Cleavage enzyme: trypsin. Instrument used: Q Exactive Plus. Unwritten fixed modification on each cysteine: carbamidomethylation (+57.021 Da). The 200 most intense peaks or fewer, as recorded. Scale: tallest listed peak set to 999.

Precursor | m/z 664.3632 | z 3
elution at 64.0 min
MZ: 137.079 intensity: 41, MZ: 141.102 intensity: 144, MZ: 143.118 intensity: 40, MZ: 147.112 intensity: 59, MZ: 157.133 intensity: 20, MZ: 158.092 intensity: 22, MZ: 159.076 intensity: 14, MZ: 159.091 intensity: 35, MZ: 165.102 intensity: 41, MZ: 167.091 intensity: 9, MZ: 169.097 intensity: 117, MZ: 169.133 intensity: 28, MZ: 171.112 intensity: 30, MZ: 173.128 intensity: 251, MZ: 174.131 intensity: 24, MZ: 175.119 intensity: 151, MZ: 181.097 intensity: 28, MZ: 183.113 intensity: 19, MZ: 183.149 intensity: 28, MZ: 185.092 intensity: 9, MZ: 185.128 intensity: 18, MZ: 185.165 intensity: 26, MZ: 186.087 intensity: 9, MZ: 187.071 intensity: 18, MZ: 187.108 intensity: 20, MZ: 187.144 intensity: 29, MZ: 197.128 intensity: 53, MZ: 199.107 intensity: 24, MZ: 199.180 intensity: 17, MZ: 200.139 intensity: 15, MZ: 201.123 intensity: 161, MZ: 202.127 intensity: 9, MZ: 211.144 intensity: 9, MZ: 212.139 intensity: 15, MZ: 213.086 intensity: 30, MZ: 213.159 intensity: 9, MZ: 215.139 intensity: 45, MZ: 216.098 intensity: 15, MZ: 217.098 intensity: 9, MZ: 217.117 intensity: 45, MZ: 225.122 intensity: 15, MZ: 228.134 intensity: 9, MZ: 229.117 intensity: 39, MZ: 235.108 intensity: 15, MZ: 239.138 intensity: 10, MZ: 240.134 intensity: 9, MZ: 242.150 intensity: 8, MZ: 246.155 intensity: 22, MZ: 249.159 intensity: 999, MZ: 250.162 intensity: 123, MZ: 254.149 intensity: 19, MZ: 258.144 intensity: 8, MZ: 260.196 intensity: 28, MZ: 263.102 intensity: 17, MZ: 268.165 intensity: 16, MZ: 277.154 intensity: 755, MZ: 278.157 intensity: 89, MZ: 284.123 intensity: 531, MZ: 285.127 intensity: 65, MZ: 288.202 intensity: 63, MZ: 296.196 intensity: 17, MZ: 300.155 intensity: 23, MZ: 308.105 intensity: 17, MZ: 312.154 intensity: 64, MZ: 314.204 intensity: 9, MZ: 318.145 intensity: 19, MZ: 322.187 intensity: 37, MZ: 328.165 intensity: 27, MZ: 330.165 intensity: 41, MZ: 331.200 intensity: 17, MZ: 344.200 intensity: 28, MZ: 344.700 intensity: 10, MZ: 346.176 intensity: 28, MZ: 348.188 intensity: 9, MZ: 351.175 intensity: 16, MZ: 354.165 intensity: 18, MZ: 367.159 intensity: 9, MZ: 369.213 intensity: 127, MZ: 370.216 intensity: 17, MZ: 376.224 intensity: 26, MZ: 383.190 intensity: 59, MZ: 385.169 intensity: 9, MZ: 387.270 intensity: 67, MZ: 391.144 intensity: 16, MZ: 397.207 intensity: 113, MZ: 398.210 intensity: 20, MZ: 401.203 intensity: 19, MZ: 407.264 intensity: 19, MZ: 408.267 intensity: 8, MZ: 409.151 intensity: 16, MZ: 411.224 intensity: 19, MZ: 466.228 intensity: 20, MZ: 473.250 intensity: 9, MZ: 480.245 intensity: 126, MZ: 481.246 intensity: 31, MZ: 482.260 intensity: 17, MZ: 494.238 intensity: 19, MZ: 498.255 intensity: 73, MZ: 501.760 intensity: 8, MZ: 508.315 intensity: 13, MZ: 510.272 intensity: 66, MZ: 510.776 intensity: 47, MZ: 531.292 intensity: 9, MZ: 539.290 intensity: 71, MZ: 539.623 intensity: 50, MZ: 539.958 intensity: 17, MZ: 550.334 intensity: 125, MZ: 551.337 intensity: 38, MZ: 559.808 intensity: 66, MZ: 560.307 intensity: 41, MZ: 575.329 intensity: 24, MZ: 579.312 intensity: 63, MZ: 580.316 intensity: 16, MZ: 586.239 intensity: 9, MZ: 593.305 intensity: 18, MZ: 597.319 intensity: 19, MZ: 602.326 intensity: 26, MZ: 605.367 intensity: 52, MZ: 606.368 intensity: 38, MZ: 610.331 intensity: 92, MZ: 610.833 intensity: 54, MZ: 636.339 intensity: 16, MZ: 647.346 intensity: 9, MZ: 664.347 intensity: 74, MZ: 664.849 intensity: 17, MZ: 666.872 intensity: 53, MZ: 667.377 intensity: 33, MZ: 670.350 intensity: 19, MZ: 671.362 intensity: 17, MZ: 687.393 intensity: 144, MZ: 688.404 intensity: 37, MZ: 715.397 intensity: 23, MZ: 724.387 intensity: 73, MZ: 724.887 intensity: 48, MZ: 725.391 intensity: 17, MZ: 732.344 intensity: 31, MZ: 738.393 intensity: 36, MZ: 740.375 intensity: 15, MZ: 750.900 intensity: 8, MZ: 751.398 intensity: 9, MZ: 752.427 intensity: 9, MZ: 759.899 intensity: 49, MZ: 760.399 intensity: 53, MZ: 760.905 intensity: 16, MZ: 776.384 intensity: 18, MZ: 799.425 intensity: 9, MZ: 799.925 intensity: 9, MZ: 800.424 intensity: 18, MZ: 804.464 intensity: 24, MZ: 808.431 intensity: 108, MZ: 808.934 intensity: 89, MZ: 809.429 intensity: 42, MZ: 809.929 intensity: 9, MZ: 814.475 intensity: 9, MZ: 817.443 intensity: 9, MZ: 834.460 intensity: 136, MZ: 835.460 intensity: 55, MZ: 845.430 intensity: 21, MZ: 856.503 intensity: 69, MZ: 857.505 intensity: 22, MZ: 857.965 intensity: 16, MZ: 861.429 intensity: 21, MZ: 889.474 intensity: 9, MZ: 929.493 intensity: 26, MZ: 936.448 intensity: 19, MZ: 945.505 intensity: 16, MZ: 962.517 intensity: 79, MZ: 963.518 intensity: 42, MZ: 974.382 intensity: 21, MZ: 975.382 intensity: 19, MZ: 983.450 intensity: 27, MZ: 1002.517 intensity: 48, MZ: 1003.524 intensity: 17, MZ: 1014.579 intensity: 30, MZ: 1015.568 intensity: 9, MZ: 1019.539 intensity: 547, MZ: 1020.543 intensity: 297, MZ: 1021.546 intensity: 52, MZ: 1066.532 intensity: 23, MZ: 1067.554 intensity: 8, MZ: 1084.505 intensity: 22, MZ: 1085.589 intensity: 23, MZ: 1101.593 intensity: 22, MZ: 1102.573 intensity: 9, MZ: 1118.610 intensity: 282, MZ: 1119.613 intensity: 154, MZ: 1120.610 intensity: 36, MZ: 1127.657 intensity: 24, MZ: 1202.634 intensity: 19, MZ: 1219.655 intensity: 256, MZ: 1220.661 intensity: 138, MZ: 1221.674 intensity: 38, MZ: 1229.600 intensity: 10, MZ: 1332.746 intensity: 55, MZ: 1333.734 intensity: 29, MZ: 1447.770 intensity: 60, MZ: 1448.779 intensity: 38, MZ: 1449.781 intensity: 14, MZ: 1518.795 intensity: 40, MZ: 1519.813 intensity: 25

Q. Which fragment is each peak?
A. 141.10 internal PA-CO, 158.09 y1-NH3, 159.08 internal AD-CO, 169.10 internal PA, 169.13 internal VP-CO, 173.13 internal TV-CO, 174.13 internal TV-CO+i, 175.12 y1, 183.11 internal TV-H2O, 185.17 internal LV-CO, 186.09 internal GQ, 187.07 internal AD, 187.14 internal LT-CO, 197.13 internal VP, 201.12 internal TV, 202.13 internal TV+i, 213.16 internal LV, 215.14 internal LT, 229.12 internal DL, 240.13 internal TVG-H2O, 249.16 a2, 250.16 a2+i, 258.14 internal TVG, 268.17 internal VPA, 277.15 b2, 278.16 b2+i, 284.12 internal PAD, 285.13 internal PAD+i, 288.20 y2, 300.16 internal ADL, 312.15 internal DLT-H2O, 330.17 internal DLT, 344.20 y5²⁺, 344.70 y5²⁺+i, 376.22 b3, 383.19 internal VPAD, 387.27 y3, 397.21 internal PADL, 398.21 internal PADL+i, 401.20 internal ADLT, 473.25 y7-NH3²⁺, 498.26 internal PADLT, 501.76 y8-NH3²⁺, 510.27 y8²⁺, 510.78 y8²⁺+i, 539.29 y14³⁺, 539.62 y14³⁺+i, 539.96 y14³⁺+2i, 550.33 y4, 551.34 y4+i, 559.81 y9²⁺, 560.31 y9²⁺+i, 597.32 internal PADLTV, 610.33 y10²⁺, 610.83 y10²⁺+i, 666.87 y11²⁺, 667.38 y11²⁺+i, 687.39 y5, 724.39 y12²⁺, 724.89 y12²⁺+i, 725.39 y12²⁺+2i, 750.90 y13-H2O²⁺, 751.40 y13-NH3²⁺, 759.90 y13²⁺, 760.40 y13²⁺+i, 760.91 y13²⁺+2i, 799.43 y14-H2O²⁺, 799.93 y14-H2O²⁺+i, 808.43 y14²⁺, 808.93 y14²⁺+i, 809.43 y14²⁺+2i, 809.93 y14²⁺+3i, 834.46 y6, 835.46 y6+i, 857.97 y15²⁺, 962.52 y7, 963.52 y7+i, 1002.52 y8-NH3, 1003.52 y8-NH3+i, 1019.54 y8, 1020.54 y8+i, 1021.55 y8+2i, 1118.61 y9, 1119.61 y9+i, 1120.61 y9+2i, 1202.63 y10-NH3, 1219.66 y10, 1220.66 y10+i, 1221.67 y10+2i, 1332.75 y11, 1447.77 y12, 1448.78 y12+i, 1449.78 y12+2i, 1518.80 y13

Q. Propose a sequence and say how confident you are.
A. YLVPADLTVGQFHYVIR
Assignment confidence: 99%